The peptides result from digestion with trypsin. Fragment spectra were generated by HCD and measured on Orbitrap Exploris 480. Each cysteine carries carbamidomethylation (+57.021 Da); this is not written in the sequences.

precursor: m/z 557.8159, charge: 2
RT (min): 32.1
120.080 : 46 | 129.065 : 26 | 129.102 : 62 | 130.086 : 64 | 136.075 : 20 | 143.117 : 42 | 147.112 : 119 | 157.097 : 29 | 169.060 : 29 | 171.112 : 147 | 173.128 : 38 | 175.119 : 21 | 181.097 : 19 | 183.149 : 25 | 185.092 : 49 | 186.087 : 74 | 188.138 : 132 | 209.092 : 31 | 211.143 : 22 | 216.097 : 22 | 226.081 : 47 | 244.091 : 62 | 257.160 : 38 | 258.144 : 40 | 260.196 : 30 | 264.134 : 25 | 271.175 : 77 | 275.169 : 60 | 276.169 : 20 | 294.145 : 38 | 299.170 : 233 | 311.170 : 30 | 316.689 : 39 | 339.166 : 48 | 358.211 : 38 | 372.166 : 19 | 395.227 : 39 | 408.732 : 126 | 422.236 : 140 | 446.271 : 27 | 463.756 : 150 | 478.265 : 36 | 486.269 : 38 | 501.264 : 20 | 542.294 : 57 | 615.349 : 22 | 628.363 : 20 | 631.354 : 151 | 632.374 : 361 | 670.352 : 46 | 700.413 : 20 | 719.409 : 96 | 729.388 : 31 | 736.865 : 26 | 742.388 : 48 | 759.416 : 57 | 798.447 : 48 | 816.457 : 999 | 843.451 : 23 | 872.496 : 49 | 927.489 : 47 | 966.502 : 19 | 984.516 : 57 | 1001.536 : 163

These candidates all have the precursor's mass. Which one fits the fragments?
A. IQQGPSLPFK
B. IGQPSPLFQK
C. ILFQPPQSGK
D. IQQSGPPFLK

IGQPSPLFQK, candidate B. Per candidate, the matched b and y ions number 2 for A, 11 for B, 2 for C and 3 for D.

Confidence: high
Annotated peaks: 120.080 is immonium F, 129.102 is y_1-H2O+, 130.086 is y_1-NH3+, 143.117 is a_2+, 147.112 is y_1+, 157.097 is PS-CO internal, 171.112 is b_2+, 183.149 is PL-CO internal, 185.092 is PS internal, 186.087 is GQ internal, 211.143 is PL internal, 257.160 is y_2-H2O+, 258.144 is y_2-NH3+, 271.175 is a_3+, 275.169 is y_2+, 299.170 is b_3+, 316.689 is y_5++, 358.211 is PLF internal, 395.227 is PSPL internal, 408.732 is y_7++, 422.236 is y_3+, 463.756 is y_8-H2O++, 486.269 is PLFQ internal, 542.294 is PSPLF internal, 615.349 is y_5-NH3+, 632.374 is y_5+, 670.352 is PSPLFQ internal, 719.409 is y_6+, 798.447 is y_7-H2O+, 816.457 is y_7+, 927.489 is y_8-NH3+, 984.516 is y_9-NH3+, 1001.536 is y_9+